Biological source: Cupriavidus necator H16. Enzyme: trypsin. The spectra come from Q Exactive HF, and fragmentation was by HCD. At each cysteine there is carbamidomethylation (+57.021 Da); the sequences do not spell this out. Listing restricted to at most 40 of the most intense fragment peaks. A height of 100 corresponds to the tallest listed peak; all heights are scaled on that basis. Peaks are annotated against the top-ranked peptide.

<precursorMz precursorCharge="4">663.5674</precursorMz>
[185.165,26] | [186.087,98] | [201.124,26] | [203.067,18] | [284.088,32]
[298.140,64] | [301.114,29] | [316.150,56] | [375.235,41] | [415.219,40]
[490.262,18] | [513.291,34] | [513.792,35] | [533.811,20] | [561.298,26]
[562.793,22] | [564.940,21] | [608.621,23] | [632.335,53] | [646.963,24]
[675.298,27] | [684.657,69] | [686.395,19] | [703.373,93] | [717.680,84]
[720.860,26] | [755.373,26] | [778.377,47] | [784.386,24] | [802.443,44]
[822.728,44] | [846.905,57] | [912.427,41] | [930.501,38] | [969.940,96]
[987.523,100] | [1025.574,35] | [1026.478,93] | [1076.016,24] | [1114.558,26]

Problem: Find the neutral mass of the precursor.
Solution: The value is 2650.240 Da, the product of (m/z − 1.00728) and 4.

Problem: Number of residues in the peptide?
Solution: Residues: 27.

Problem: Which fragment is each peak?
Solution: 375.235 -> y3 +LSR; 490.262 -> y4 +D; 561.298 -> y5 +A; 632.335 -> y6 +A; 703.373 -> y7 +A; 802.443 -> y8 +V; 930.501 -> y10 +GA; 987.523 -> y11 +G; 562.793 -> y12 2+ +H; 720.860 -> y16 2+; 778.377 -> y17 2+ +D; 846.905 -> y18 2+ +H; 564.940 -> y18 3+; 912.427 -> y19 2+ +M; 608.621 -> y19 3+; 969.940 -> y20 2+ +D; 646.963 -> y20 3+; 1026.478 -> y21 2+ +I; 684.657 -> y21 3+; 1076.016 -> y22 2+ +V; 717.680 -> y22 3+; 755.373 -> y23 3+ +L; 784.386 -> y24 3+ +S; 822.728 -> y25 3+ +D; 186.087 -> b2 +GQ; 301.114 -> b3 +D; 284.088 -> b3-NH3; 201.124 -> internal-SL; 203.067 -> internal-DS; 298.140 -> internal-DSL-H2O; 316.150 -> internal-DSL; 415.219 -> internal-DSLV

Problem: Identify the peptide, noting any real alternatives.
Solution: GQDSLVIDMHDSTAGHGGAVAAADLSR 0.99

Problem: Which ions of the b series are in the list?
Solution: b2 and b3.

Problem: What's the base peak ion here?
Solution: m/z 987.523 = y11; the last 11 residues (GGAVAAADLSR), charge 1+.

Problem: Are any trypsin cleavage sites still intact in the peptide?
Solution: There are none.